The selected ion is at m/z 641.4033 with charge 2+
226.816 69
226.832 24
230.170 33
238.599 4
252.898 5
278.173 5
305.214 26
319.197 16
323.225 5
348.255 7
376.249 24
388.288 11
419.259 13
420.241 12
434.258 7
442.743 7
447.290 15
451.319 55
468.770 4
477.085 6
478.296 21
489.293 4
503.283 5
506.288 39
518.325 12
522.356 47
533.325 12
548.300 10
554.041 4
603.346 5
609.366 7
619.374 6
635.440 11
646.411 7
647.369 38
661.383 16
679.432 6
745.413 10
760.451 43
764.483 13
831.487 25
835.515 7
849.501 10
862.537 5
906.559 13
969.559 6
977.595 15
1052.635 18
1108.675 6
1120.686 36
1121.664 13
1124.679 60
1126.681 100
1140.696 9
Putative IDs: {"(+304.21)-AAAELAK(+304.21)": "85%", "(+304.21)-AAAEIAK(+304.21)": "10%"}
The I/L forms fit the peaks equally well.
Mods: a TMTpro tag on the N-terminus and a TMTpro tag on K7
Error: -2.2 ppm
Share of listed intensity explained: 35%
Cleavages seen: 6 of 6
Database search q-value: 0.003
Protein match: Putative phosphoglycerol transferase (Bd1676, Q6MMF7)
Location: 411-417
Organism: Bdellovibrio bacteriovorus
Precursor neutral mass: 1280.792 Da
Order taken from the database: none
Peak assignments (top candidate): 451.319: y1; 522.356: y2; 760.451: b5; 647.369: b4; 305.214: cleaved tag; 831.487: b6; 376.249: b1; 447.290: b2; 906.559: y6; 764.483: y4; 518.325: b3; 635.440: y3; 835.515: y5; 348.255: a1; 619.374: a4

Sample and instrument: Taxon: Bdellovibrio bacteriovorus HD100. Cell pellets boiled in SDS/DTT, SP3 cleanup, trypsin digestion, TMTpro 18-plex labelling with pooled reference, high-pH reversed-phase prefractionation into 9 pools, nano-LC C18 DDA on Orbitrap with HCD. The sample: strain: HD100 and K-12 MG1655; material: cell pellet; genotype: wild type; medium: Ca/HEPES buffer. Proteins were proteolysed with trypsin. The mass spectrometer used for acquisition was Orbitrap Fusion Lumos.